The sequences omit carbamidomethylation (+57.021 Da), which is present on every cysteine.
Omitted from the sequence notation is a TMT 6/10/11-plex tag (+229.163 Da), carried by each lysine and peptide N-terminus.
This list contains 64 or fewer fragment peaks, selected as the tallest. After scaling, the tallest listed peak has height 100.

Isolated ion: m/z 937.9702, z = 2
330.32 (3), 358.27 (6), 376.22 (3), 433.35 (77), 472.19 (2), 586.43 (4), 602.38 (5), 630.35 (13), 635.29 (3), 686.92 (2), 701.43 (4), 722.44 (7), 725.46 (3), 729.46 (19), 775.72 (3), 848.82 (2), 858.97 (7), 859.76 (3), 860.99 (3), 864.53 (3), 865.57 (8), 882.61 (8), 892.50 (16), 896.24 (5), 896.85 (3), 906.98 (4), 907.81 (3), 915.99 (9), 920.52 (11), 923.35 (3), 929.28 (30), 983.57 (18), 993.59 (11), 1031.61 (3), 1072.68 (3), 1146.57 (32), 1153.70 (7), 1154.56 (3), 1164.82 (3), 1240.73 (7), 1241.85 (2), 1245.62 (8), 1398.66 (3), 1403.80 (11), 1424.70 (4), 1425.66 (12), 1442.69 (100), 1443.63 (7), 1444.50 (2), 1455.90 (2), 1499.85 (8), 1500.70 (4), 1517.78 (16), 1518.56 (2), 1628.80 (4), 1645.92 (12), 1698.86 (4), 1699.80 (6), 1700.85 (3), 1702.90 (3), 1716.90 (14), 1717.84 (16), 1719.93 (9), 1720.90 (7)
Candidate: QNGTVYTCSSDGK
Confidence: 99%
Molecular formula: C72[13C]8H129N19[15N]2O28S
Mass error: +0.7 ppm
Share of listed intensity explained: 70%
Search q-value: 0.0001
Stretches of unproven order: G3-T4, S10-D11
Fragment annotation: 330.32: a1, 376.22: y1, 433.35: y2, 472.19: b2, 602.38: a4, 630.35: b4, 635.29: y4, 701.43: a5, 722.44: y5, 729.46: b5, 882.61: y6, 892.50: b6, 929.28: prec-H2O^2, 983.57: y7, 993.59: b7, 1146.57: y8, 1153.70: b8, 1154.56: b8 13C, 1240.73: b9, 1241.85: b9 13C, 1245.62: y9, 1403.80: y11, 1424.70: b11-H2O, 1425.66: b11-NH3, 1442.69: b11, 1443.63: b11 13C, 1517.78: y12

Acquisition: The sample is from Homo sapiens. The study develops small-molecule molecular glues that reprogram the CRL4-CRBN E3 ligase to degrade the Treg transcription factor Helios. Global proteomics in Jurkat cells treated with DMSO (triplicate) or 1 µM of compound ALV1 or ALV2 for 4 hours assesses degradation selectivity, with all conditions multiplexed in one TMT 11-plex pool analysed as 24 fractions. Sample details: run type: fraction series; strain: Jurkat; material: cells; health: T-cell acute lymphoblastic leukemia cell line; time: 4 hours; tmt channels: vehicle (DMSO) x3, ALV1 1 µM, ALV2 1 µM; fraction: 19. The digest was prepared with trypsin. Fragmentation was carried out by CID, with Orbitrap Fusion Lumos as the instrument. Fragment tolerance: 0.5 m/z.